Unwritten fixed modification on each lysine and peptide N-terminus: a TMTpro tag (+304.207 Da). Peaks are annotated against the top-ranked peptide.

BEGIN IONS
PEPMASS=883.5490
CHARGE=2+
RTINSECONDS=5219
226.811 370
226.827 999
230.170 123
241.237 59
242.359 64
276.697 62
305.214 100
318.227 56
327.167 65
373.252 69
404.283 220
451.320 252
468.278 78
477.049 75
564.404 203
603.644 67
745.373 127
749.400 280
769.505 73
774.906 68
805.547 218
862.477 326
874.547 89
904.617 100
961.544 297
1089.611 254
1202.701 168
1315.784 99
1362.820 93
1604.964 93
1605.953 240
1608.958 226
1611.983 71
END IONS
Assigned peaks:
cleaved tag 305.214
b(1) 404.283
y(1) 451.320
y(2) 564.404
b(4) 749.400
y(4) 805.547
b(5) 862.477
p-18(2+) 874.547
y(5) 904.617
b(6) 961.544
b(7) 1089.611
b(8) 1202.701
b(9) 1315.784
y(9) 1362.820
Interpretation: VTEDLVQILK (very high)
PTMs: only the fixed ones | Formula: C68[13C]14H142N14[15N]4O23 | Intensity explained: 47% | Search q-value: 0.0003 | Source protein: Lysine 2,3-aminomutase (kamA, Q6MI32) | Location: 241-250

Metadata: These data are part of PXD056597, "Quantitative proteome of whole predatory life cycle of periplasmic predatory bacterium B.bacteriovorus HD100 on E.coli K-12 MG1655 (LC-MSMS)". Species: Bdellovibrio bacteriovorus HD100. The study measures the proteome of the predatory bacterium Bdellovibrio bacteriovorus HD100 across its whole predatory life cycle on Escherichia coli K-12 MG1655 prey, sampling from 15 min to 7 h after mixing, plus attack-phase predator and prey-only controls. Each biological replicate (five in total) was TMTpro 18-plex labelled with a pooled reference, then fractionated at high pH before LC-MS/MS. Sample details: strain: HD100 and K-12 MG1655; material: cell pellet; genotype: wild type; medium: Ca/HEPES buffer. The peptides result from digestion with trypsin. Acquisition was done on Orbitrap Fusion Lumos.